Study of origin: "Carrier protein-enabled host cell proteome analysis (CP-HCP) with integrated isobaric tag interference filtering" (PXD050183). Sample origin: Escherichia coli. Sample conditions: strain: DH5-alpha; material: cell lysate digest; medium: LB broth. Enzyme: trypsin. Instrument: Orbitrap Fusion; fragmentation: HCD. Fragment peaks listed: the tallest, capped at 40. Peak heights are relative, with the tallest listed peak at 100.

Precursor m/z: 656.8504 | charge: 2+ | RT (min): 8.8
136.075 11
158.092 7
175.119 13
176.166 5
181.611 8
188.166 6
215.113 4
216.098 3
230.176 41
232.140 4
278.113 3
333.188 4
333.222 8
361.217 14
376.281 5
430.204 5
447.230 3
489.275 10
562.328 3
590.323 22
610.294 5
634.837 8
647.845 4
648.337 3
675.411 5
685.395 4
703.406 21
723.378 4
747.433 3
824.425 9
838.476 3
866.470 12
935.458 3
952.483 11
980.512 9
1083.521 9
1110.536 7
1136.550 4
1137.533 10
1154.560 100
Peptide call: (tmt)-MQTLYNTGR
Est. probability: 0.99
Alternatives: n/a
Modified residues: a TMT 6/10/11-plex tag on the N-terminus
Chemical formula: C53[13C]4H94N15[15N]O17S
Explained intensity: 39%
Cleavages seen: 8 of 8
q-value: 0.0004
Source protein: Fructose-bisphosphate aldolase class 1 (fbaB, P0A991)
Protein positions: 53-61
Ion assignments: 590.323 (b3), 703.406 (b4), 175.119 (y1), 866.470 (b5), 952.483 (y8), 136.075 (Imm-Y), 980.512 (b6), 824.425 (y7), 158.092 (y1-NH3), 430.204 (y4-NH3), 610.294 (y5), 723.378 (y6), 647.845 (parent-H2O++), 232.140 (y2), 215.113 (y2-NH3), 685.395 (b4-H2O), 333.188 (y3), 648.337 (parent-NH3++), 447.230 (y4), 278.113 (internal YN), 216.098 (internal NT), 935.458 (y8-NH3)